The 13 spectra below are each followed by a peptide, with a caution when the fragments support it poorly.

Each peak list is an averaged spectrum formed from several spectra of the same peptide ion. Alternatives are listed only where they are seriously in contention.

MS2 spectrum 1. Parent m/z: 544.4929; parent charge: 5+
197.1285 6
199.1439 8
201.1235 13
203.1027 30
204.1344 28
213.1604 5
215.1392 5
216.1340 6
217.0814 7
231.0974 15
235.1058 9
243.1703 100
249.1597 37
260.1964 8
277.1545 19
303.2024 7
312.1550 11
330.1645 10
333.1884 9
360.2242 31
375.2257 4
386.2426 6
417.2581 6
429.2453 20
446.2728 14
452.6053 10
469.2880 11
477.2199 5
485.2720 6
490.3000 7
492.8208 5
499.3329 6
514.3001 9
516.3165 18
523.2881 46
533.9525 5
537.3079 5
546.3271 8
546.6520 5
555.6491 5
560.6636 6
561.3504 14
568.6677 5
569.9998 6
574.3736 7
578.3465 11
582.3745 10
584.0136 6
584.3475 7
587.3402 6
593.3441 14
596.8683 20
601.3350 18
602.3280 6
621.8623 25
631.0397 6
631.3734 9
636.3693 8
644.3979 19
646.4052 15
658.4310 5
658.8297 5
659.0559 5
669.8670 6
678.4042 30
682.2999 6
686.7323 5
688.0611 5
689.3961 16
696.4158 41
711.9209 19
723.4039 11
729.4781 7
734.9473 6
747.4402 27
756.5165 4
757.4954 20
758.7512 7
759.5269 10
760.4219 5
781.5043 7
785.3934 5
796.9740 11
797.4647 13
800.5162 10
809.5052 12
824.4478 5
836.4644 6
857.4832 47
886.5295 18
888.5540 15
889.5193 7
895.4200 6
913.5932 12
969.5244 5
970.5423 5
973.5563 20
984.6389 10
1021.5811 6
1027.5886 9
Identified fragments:
ion	m/z
y3 +NRK	417.2581
y5 +IK	658.4310
y6 +A	729.4781
y7 +A	800.5162
y8 +L	913.5932
y9 +A	984.6389
y9^2	492.8208
y10^2 +H	561.3504
y11^2 +A	596.8683
y12^2 +V	646.4052
y13^2 +M	711.9209
y14^2 +A	747.4402
y15^2 +V	796.9740
y19^3	686.7323
y21^3 +SE	758.7512
b2 +TE	231.0974
a2	203.1027
y15^2 isotope	797.4647
Putative peptide: TEN[+0.9840]VSEHSLQVAMVAHALAAIKNRK - 98%

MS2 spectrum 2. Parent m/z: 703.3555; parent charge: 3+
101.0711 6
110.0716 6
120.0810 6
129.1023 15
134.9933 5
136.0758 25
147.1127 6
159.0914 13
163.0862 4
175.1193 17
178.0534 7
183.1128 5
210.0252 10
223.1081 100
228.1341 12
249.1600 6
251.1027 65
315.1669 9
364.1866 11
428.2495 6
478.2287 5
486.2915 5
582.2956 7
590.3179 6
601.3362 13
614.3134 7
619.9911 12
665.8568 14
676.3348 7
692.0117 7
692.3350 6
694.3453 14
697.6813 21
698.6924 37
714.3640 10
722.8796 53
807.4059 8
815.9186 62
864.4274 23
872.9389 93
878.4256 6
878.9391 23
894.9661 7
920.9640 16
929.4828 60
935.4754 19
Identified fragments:
ion	m/z
y1 +R	175.1193
y8^2	486.2915
y10^2 +TE	601.3362
y11^2 +E	665.8568
y12^2 +N	722.8796
y13^2 +W	815.9186
y14^2 +N	872.9389
y14^3	582.2956
y15^2 +L	929.4828
y15^3	619.9911
b2 +SY	251.1027
b3 +L	364.1866
b4 +N	478.2287
y12-NH3^2	714.3640
y13-NH3^2	807.4059
y14-NH3^2	864.4274
y15-NH3^2	920.9640
a2	223.1081
parent-NH3^3	697.6813
int LN	228.1341
immonium Y	136.0758
immonium W	159.0914
Putative peptide: SYLNWNETENKGRELVR - 99%

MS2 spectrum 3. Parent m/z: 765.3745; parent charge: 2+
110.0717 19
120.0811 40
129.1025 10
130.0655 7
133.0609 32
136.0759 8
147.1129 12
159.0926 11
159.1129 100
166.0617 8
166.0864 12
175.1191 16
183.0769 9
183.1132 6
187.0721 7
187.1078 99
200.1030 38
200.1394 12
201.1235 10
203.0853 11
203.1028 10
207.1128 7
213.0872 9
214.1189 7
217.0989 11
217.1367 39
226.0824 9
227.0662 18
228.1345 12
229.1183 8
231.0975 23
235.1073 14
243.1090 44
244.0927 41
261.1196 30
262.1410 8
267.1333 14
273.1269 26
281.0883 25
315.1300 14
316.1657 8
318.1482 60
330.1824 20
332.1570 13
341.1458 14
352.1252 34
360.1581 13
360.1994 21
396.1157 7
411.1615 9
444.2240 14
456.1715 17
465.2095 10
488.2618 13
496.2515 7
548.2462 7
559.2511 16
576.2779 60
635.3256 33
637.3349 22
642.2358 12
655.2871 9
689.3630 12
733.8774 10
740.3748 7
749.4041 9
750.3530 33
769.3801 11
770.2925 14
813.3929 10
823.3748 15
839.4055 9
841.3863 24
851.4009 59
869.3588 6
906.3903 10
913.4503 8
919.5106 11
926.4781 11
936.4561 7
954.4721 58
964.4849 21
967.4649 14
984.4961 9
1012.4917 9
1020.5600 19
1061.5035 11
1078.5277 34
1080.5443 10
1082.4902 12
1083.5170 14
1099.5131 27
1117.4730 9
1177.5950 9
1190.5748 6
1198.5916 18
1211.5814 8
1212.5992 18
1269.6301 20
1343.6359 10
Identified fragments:
ion	m/z
y1 +N	133.0609
y2 +Q	261.1196
y3 +A	332.1570
y5 +PF	576.2779
y6 +L	689.3630
y8 +SH	913.4503
y9 +A	984.4961
y10 +D	1099.5131
y11 +I	1212.5992
y12 +M	1343.6359
b2 +SV	187.1078
b3 +M	318.1482
b8	841.3863
b9 +L	954.4721
b11 +PF	1198.5916
b12 +A	1269.6301
y2-H2O	243.1090
y2-NH3	244.0927
y3-NH3	315.1300
y5-NH3	559.2511
y9-NH3	967.4649
y10-NH3	1082.4902
b8-H2O	823.3748
b9-H2O	936.4561
a2	159.1129
a8	813.3929
a9	926.4781
int DA	187.0721
int AQ	200.1030
int ID-CO	201.1235
int ID	229.1183
int PFA	316.1657
int MID	360.1581
int DASH	411.1615
int PFAQ	444.2240
immonium H	110.0717
immonium F	120.0811
Putative peptide: SVMIDASHLPFAQN - 99%

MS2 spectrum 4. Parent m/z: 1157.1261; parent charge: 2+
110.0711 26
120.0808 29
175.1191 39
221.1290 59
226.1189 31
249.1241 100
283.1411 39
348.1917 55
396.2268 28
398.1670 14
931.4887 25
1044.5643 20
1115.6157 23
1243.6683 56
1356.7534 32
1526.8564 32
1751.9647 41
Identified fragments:
ion	m/z
y1 +R	175.1191
y9	931.4887
y10 +I	1044.5643
y11 +A	1115.6157
y12 +Q	1243.6683
y13 +I	1356.7534
y15 +GI	1526.8564
y17 +PQ	1751.9647
b2 +TF	249.1241
b3 +V	348.1917
a2	221.1290
int PQ	226.1189
int PQG	283.1411
int PQGI	396.2268
int DPQG	398.1670
immonium F	120.0808
Putative peptide: TFVVDPQGIIQAIEVTAEGIGR - 90%

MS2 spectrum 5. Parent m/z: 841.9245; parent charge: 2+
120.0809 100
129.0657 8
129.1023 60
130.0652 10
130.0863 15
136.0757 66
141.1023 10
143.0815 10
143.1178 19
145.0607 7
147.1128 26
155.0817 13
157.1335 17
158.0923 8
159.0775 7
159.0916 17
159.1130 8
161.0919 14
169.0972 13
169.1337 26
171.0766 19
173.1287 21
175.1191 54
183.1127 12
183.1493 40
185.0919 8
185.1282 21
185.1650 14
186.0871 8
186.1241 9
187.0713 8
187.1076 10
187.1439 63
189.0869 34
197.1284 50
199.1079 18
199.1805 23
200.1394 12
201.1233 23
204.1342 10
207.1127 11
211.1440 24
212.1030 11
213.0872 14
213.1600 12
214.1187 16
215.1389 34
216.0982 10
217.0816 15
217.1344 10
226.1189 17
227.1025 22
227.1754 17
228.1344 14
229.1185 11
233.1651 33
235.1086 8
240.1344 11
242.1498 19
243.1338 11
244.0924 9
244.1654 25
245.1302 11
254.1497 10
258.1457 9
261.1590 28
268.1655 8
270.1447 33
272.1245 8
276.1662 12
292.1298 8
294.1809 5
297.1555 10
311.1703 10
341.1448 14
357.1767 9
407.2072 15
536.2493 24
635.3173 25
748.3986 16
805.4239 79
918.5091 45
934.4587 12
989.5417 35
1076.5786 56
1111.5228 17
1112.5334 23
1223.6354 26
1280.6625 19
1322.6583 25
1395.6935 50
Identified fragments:
ion	m/z
y1 +R	175.1191
y2 +T	276.1662
y3 +M	407.2072
y4 +E	536.2493
y5 +V	635.3173
y6 +L	748.3986
y7 +G	805.4239
y8 +L	918.5091
y9 +A	989.5417
y10 +S	1076.5786
y11 +F	1223.6354
y12 +G	1280.6625
y13 +N[+0.9840]	1395.6935
b2 +TS	189.0869
y1-NH3	158.0923
b2-H2O	171.0766
b3-H2O	270.1447
a2	161.0919
int ALG	242.1498
int VN[+0.9840]G	272.1245
int GFS	292.1298
immonium F	120.0809
Putative peptide: TSVN[+0.9840]GFSALGLVEMTR - 99%

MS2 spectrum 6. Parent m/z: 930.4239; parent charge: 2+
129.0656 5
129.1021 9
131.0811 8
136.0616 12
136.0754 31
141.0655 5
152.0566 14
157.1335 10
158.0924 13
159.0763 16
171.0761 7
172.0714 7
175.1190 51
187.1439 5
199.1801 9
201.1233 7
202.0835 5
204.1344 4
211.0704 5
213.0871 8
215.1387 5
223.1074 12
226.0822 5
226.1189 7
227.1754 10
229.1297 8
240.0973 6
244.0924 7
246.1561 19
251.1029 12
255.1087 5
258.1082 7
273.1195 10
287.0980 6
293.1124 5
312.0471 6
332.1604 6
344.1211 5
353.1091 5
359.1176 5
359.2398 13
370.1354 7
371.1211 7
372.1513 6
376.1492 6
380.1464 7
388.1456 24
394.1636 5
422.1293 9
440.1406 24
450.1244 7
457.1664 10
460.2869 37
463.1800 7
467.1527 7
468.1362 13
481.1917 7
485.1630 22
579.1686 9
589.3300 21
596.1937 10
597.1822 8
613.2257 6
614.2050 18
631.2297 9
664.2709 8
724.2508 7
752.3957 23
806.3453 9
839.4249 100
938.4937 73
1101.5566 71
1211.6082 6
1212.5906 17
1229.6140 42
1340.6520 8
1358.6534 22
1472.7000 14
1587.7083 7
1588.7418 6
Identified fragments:
ion	m/z
y1 +R	175.1190
y2 +A	246.1561
y3 +L	359.2398
y4 +T	460.2869
y5 +E	589.3300
y6 +Y	752.3957
y7 +S	839.4249
y8 +V	938.4937
y9 +Y	1101.5566
y10 +Q	1229.6140
y11 +E	1358.6534
y12 +N	1472.7000
b2 +TG	159.0763
b3 +N	273.1195
b4 +D	388.1456
b6 +NE	631.2297
y1-NH3	158.0924
y2-NH3	229.1297
y10-H2O	1211.6082
y10-NH3	1212.5906
y11-H2O	1340.6520
b2-H2O	141.0655
b3-H2O	255.1087
b4-H2O	370.1354
b4-NH3	371.1211
b5-NH3	485.1630
b6-H2O	613.2257
b6-NH3	614.2050
a2	131.0811
int GN	172.0714
int TL-CO	187.1439
int TL	215.1387
int SY-CO	223.1074
int NE-H2O	226.0822
int EQ-H2O	240.0973
int NE	244.0924
int SY	251.1029
int EQ	258.1082
int GND	287.0980
int YE	293.1124
int NDN	344.1211
int DNE	359.1176
int NEQ	372.1513
int YET-H2O	376.1492
int SYE	380.1464
int YET	394.1636
int SYET	481.1917
immonium Y	136.0754
Putative peptide: TGNDNEQYVSYETLAR - 99%

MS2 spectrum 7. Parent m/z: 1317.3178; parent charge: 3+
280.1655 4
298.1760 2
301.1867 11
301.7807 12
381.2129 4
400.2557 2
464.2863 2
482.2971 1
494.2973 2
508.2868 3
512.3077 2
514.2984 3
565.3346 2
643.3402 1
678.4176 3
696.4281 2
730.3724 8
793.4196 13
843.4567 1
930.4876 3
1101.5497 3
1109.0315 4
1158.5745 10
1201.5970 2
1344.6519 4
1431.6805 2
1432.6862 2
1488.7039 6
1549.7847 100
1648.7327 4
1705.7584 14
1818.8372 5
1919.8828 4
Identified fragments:
ion	m/z
y3 +GPK	301.1867
y4 +V	400.2557
y5 +N	514.2984
y6 +E	643.3402
y7 +S	730.3724
y8 +I	843.4567
y9 +S	930.4876
y11 +GN	1101.5497
y12 +G	1158.5745
y13 +W	1344.6519
y14 +S	1431.6805
y15 +G	1488.7039
y16 +C[+57.0215]	1648.7327
y17 +G	1705.7584
y18 +L	1818.8372
y19 +T	1919.8828
y22^2 +PSL	1109.0315
int PSL-H2O	280.1655
int PSL	298.1760
int PSLTL	512.3077
y14 isotope	1432.6862
Putative peptide: TPASQGGIGDLYNFKLAPSLTLGC[+57.0215]GSWGGNSISENVGPK - 90%

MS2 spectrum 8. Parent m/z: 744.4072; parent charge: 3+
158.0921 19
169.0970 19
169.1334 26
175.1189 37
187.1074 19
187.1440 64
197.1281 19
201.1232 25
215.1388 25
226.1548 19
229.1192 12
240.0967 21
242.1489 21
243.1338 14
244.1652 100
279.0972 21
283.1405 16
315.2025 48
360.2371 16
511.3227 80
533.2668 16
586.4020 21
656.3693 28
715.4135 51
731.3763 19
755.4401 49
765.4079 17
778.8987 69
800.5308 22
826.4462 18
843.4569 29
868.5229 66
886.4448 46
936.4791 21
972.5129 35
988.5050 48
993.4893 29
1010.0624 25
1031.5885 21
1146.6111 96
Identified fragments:
ion	m/z
y2 +PK	244.1652
y3 +A	315.2025
y5 +PV	511.3227
y7 +GF	715.4135
y9 +EQ	972.5129
b2 +TI	215.1388
b6	656.3693
b7 +V	755.4401
b8 +I	868.5229
b9 +Y	1031.5885
b10 +D	1146.6111
y2-H2O	226.1548
y8-NH3	826.4462
b2-H2O	197.1281
b14-NH3^2	778.8987
a2	187.1440
int AP	169.0970
int DI-CO	201.1232
int DI	229.1192
int IE	243.1338
int YD	279.0972
Putative peptide: TILRGDVIYDIEQGFPVAPK - 99%

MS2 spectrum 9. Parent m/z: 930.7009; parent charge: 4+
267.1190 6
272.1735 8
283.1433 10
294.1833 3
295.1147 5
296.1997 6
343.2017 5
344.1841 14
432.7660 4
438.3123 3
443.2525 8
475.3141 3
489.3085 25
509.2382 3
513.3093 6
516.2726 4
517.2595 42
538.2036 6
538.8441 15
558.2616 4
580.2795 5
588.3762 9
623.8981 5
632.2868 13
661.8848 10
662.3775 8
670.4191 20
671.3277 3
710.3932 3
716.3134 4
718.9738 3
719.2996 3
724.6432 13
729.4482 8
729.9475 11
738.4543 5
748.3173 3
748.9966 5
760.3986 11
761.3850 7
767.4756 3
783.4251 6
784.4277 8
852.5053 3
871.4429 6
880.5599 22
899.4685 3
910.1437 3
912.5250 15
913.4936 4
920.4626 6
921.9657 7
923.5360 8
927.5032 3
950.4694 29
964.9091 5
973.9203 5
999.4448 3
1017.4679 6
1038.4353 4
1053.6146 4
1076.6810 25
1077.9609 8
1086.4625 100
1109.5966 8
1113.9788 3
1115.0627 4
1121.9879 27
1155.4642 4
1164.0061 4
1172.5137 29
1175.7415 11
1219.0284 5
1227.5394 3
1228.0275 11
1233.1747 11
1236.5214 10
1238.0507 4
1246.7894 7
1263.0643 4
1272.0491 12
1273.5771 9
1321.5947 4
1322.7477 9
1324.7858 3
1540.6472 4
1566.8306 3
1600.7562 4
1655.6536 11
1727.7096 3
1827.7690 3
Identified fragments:
ion	m/z
y2 +PR	272.1735
y5 +GGM	517.2595
y6 +N[+0.9840]	632.2868
y9 +NRD	1017.4679
y9^2	509.2382
b3 +TEL	344.1841
b4 +V	443.2525
b6 +KV	670.4191
b7 +P	767.4756
b8 +L	880.5599
b9^2 +P	489.3085
b10 +V	1076.6810
b10^2	538.8441
b11 +V	1175.7415
b11^2	588.3762
b12 +A	1246.7894
b12^2	623.8981
b14^2 +QT	738.4543
y9-H2O	999.4448
b14-H2O^2	729.4482
b14-NH3^2	729.9475
int PVV	296.1997
int KVPL	438.3123
Putative peptide: TELVKVPLPVVAQTAPEQQEEN[+0.9840]N[+0.9840]ADNRDN[+0.9840]GGMPR - 80%; else other - 20%

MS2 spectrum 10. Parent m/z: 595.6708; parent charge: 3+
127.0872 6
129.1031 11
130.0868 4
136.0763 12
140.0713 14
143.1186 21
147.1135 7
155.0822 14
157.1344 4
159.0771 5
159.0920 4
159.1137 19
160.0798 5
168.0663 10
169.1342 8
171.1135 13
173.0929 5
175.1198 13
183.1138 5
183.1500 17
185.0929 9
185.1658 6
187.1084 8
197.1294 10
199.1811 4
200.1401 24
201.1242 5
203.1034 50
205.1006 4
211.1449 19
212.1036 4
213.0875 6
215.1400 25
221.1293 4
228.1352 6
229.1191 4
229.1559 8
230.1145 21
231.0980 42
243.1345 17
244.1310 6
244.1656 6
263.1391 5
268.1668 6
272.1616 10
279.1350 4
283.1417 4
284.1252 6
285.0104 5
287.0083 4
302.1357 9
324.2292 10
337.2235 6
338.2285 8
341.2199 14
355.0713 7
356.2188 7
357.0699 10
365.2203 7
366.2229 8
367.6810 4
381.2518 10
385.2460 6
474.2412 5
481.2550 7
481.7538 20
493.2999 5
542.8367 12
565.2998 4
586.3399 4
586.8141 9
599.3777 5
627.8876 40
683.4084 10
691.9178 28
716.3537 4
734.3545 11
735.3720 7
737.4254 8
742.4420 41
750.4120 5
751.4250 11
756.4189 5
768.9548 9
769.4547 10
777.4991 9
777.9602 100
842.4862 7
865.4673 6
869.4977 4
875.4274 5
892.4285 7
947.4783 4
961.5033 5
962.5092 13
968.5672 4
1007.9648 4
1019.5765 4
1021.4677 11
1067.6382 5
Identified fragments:
ion	m/z
y1 +R	175.1198
y9^2	493.2999
y10^2 +V	542.8367
y11^2 +I	599.3777
y12^2 +G	627.8876
y13^2 +Q	691.9178
y14^2 +T	742.4420
y15^2 +A	777.9602
y16^2 +E	842.4862
b2 +TE	231.0980
b3 +A	302.1357
y7-NH3	756.4189
y8-NH3	869.4977
y9-NH3	968.5672
y10-NH3	1067.6382
y13-NH3^2	683.4084
y15-H2O^2	768.9548
y15-NH3^2	769.4547
b2-H2O	213.0875
b3-H2O	284.1252
a2	203.1034
Putative peptide: TEATQGIVVILQSGGRR - 99%

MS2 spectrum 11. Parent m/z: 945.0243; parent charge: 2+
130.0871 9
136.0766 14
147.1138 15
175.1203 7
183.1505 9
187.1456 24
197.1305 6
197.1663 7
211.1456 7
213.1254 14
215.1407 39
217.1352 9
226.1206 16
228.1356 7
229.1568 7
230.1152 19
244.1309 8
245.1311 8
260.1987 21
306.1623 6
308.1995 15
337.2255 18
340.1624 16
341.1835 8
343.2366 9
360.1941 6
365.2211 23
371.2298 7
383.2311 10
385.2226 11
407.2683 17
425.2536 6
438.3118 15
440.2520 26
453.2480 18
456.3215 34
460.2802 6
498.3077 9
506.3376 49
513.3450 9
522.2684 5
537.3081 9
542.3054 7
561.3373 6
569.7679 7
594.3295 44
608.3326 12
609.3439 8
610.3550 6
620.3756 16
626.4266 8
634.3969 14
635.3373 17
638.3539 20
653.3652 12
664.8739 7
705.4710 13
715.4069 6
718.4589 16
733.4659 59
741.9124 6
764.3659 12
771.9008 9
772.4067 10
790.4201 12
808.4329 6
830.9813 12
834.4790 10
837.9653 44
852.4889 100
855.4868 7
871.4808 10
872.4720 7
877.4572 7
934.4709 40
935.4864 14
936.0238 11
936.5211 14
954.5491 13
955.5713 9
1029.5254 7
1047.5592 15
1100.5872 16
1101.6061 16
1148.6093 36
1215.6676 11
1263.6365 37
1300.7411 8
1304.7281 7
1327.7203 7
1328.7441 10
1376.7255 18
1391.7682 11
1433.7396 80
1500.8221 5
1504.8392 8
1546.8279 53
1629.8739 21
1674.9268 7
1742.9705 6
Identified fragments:
ion	m/z
y2 +RM	306.1623
y6	764.3659
y7 +I	877.4572
y8 +G	934.4709
y9 +L	1047.5592
y10 +T	1148.6093
y11 +D	1263.6365
y12 +L	1376.7255
y13 +G	1433.7396
y14 +L	1546.8279
y15 +K	1674.9268
y15^2	837.9653
b2 +TL	215.1407
b3 +K	343.2366
b4 +L	456.3215
b5 +G	513.3450
b6 +L	626.4266
b2-H2O	197.1305
b4-H2O	438.3118
a2	187.1456
parent-H2O^2	936.0238
parent-NH3^2	936.5211
int VER	385.2226
y8 isotope	935.4864
Putative peptide: TLKLGLDTLGIETVERM - 99%

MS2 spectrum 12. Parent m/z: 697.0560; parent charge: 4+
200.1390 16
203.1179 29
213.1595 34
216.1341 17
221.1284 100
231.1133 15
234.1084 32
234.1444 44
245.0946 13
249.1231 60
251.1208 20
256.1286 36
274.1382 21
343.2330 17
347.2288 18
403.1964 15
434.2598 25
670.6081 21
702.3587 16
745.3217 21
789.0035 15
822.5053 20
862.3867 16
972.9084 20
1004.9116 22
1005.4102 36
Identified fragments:
ion	m/z
y2 +SK	234.1444
y3 +L	347.2288
y4 +S	434.2598
y6 +HM	702.3587
y7 +C[+57.0215]	862.3867
y18^2	1004.9116
y20^3 +PK	745.3217
y21^3 +M	789.0035
b3 +TAT	274.1382
y2-H2O	216.1341
y18-CH4SO^2	972.9084
b3-H2O	256.1286
b4-H2O	403.1964
y18^2 isotope	1005.4102
Putative peptide: TATFMPKPM[+15.9949]FGDNGSGMHC[+57.0215]HMSLSK - 45%; else TATFMPKPMFGDNGSGM[+15.9949]HC[+57.0215]HMSLSK - 40%; else other - 15%
The peaks do not settle the modification site.

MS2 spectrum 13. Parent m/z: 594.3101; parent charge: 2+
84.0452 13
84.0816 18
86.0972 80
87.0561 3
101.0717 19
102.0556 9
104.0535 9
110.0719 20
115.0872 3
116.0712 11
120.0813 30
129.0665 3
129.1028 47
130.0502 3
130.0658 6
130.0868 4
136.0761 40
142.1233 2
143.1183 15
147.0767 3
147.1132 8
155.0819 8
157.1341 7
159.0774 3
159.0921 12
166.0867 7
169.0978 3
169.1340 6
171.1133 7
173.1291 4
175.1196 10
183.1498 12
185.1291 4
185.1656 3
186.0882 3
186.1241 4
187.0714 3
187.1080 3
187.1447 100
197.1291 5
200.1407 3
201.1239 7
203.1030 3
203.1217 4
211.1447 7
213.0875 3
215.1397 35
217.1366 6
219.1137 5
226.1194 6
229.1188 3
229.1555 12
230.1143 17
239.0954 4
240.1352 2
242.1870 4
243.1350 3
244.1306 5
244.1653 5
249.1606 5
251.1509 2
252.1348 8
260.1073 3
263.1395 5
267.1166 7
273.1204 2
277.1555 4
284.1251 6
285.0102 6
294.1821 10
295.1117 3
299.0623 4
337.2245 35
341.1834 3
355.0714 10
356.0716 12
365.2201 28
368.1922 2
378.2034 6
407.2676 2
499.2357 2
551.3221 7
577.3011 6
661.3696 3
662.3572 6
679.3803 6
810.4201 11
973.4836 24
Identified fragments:
ion	m/z
y1 +F	166.0867
y2 +K	294.1821
y3 +L	407.2676
y5 +GS	551.3221
y6 +Q	679.3803
y7 +M	810.4201
y8 +Y	973.4836
b2 +TL	215.1397
b3 +Y	378.2034
y2-NH3	277.1555
y6-H2O	661.3696
y6-NH3	662.3572
b2-H2O	197.1291
a2	187.1447
int SL-CO	173.1291
int QG	186.0882
int SL	201.1239
int LK	242.1870
int MQ	260.1073
int YM-CO	267.1166
int QGS	273.1204
int YM	295.1117
immonium Q-NH3	84.0452
immonium K-NH3	84.0816
immonium L/I	86.0972
immonium Q	101.0717
immonium M	104.0535
immonium F	120.0813
immonium Y	136.0761
Putative peptide: TLYMQGSLKF - 99%

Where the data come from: Species: Escherichia coli. Fragment ions were generated by HCD.